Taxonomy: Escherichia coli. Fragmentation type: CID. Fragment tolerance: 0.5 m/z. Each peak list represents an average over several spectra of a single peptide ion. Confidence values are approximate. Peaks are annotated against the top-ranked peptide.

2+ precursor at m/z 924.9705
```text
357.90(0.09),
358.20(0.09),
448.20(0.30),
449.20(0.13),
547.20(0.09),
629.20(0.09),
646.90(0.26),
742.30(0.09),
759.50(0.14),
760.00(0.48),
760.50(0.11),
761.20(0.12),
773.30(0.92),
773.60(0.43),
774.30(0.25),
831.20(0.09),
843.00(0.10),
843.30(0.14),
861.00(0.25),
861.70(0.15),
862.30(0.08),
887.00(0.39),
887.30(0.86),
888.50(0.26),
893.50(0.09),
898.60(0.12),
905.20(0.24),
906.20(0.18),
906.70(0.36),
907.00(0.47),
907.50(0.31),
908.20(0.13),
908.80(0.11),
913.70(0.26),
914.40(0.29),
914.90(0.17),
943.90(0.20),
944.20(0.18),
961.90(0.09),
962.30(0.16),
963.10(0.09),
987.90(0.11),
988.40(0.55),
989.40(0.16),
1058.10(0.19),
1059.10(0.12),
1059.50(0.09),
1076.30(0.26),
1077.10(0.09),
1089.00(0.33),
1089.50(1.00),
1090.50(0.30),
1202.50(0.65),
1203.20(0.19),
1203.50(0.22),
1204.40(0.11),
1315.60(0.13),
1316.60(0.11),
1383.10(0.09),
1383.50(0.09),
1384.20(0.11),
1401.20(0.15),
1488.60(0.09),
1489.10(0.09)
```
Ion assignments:
448.20	y4
547.20	y5
773.30	y7
887.30	y8
988.40	y9
1089.50	y10
1202.50	y11
1315.60	y12
760.00	b7
962.30	b9
1076.30	b10
1488.60	b14
629.20	b6-H2O
742.30	b7-H2O
843.30	b8-H2O
944.20	b9-H2O
1059.50	b10-NH3
1383.50	b13-H2O
989.40	y9 iso1
1090.50	y10 iso1
1316.60	y12 iso1
Putative peptide: FADEAIITTNPEVSSVR (0.99)
Molecular formula: C80H129N21O29
Calculated monoisotopic mass: 1847.9265 Da
Protein match: Septum site-determining protein MinD (minD, P0AEZ3)
Protein positions: 135-151
Species: Escherichia coli
Stretches of unproven order: F1-A5, P11-E12, S15-R17